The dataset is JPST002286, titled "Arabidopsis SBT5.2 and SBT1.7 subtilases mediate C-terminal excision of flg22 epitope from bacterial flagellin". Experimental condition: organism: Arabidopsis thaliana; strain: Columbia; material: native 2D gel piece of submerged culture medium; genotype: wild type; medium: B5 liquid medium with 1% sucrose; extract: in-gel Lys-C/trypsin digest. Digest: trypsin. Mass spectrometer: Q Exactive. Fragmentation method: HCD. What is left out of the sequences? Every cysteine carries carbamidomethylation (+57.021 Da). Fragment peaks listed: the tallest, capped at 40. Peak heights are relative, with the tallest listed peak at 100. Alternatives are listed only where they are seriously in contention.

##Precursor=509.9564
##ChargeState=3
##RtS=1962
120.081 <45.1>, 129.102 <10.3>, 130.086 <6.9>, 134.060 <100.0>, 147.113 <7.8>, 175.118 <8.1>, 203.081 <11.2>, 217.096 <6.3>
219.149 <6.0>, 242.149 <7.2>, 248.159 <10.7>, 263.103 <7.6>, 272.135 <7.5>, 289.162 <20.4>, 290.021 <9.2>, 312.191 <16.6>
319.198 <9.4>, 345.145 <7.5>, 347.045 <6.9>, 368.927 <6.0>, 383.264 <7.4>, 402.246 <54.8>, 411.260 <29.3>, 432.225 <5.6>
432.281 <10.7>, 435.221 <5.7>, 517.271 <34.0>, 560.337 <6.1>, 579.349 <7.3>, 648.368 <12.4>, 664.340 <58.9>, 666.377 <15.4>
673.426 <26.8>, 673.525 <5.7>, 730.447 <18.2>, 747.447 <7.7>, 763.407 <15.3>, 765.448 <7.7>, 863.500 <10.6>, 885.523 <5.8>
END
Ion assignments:
- 664.340: y6
- 402.246: y4
- 120.081: F immonium
- 517.271: y5
- 411.260: b4
- 289.162: y3
- 312.191: b3
- 666.377: b7
- 763.407: y7
- 648.368: b7-H2O
- 175.118: y1
- 765.448: b8
- 263.103: internal FD
- 272.135: y3-NH3
- 383.264: a4
- 579.349: b6
Top candidate: TPLVPASVVFDLGGR
Match probability: 0.99
PTMs: none
Elemental formula: C70H114N18O20
Theoretical neutral mass: 1526.8457 Da
Precursor error: +1.1 ppm
Bonds covered: 10 of 14
Measured neutral mass: 1526.847 Da
Residues whose order the peaks leave open: T1-L3, P5-A6